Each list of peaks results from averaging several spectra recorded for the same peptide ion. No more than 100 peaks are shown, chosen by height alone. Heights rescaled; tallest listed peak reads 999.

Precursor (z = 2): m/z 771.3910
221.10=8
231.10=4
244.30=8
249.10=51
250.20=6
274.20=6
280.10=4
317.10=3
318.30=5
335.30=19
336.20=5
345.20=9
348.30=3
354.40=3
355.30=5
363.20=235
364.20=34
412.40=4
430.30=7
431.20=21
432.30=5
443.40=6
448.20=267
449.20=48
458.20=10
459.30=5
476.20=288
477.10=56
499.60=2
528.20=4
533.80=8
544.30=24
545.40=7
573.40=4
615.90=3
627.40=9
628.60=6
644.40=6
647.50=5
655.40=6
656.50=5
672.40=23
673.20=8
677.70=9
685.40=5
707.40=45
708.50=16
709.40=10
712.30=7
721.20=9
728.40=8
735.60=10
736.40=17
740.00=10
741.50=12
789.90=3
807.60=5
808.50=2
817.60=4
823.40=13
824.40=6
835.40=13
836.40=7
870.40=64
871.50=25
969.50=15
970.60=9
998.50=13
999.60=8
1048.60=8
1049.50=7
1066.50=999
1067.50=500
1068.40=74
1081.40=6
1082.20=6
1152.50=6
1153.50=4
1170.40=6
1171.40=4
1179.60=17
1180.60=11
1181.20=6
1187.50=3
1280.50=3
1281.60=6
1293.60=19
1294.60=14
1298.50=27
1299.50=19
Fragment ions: 544.30: y5, 707.40: y6, 870.40: y7, 1066.50: y9, 249.10: b2, 363.20: b3, 476.20: b4, 672.40: b6, 1298.50: b11, 448.20: a4, 364.20: b3 iso1, 477.10: b4 iso1, 545.40: y5 iso1, 708.50: y6 iso1, 871.50: y7 iso1, 1067.50: y9 iso1, 1299.50: b11 iso1
ID: Q[Gln->pyro-Glu]HNIPVYYTAQPK, probability 99%
Molecular formula: C72H104N18O20; Theoretical neutral mass: 1540.7674 Da; From protein: Enterobactin synthase component B (entB, P0ADI4); Location: 69-81; Order taken from the database: Q1-H2, P5-V6, T9-Q11, P12-K13

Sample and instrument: Sample: Escherichia coli. Dissociation method: CID. Low-resolution MS/MS; allow 0.5 m/z on fragment masses.